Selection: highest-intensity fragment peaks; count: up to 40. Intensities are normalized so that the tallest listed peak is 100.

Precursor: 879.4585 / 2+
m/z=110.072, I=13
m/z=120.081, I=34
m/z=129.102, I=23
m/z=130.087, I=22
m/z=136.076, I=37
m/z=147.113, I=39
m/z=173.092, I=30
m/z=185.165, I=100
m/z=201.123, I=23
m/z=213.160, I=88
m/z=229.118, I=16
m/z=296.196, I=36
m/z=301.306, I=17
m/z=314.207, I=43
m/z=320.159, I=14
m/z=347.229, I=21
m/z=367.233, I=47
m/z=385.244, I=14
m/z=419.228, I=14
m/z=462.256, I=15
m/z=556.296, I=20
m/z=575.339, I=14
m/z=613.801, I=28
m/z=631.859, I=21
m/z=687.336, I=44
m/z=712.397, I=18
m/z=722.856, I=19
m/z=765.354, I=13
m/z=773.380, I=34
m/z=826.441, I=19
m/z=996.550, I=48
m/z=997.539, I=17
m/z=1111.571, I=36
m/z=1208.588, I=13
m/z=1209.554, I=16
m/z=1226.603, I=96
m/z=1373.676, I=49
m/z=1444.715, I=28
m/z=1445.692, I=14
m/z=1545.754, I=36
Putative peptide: VITAFN(+0.98)DGLNHLDSLK [0.99]
Mass error: +1.6 ppm
Bonds covered: 12 of 15
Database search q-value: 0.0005
Neutral mass: 1756.902 Da
Interpreted peaks: y1 at 147.113, y3 at 347.229, y4 at 462.256, y5 at 575.339, y6 at 712.397, y7 at 826.441, y9 at 996.550, y10 at 1111.571, y10^2 at 556.296, y11 at 1226.603, y11^2 at 613.801, y12 at 1373.676, y12^2 at 687.336, y13 at 1444.715, y13^2 at 722.856, y14 at 1545.754, y14^2 at 773.380, b2 at 213.160, b3 at 314.207, b4 at 385.244, y1-18 at 129.102, y1-17 at 130.087, y11-18 at 1208.588, b3-18 at 296.196, b4-18 at 367.233, a2 at 185.165, int. TA at 173.092, int. SL at 201.123, int. LD at 229.118, int. TAF at 320.159, H immonium at 110.072, F immonium at 120.081

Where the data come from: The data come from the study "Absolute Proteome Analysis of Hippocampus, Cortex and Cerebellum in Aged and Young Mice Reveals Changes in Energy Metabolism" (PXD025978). Origin (species): Mus musculus. Proteins were proteolysed with trypsin. Instrument: Q Exactive HF (fragmentation by HCD).